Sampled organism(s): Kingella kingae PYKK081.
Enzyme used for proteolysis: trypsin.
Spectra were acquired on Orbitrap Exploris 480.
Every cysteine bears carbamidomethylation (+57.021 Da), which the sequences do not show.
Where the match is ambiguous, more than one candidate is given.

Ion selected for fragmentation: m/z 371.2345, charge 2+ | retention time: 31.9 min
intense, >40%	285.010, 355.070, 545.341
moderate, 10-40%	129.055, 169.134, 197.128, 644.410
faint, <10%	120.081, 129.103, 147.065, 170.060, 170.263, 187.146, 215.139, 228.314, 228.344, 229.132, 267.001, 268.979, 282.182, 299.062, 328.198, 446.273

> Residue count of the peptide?
Residue count: 7.

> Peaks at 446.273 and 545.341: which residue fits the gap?
Gap: 99.068 | Match: valine (V) | Residue mass: 99.068

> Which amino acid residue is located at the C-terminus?
R (arginine).

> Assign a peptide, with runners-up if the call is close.
1. PVVTVAR (95%)

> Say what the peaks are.
ion	m/z
a2+	169.13
b2+	197.13
y2-NH3+	229.13
y3-NH3+	328.20
y4+	446.27
y5+	545.34
y6+	644.41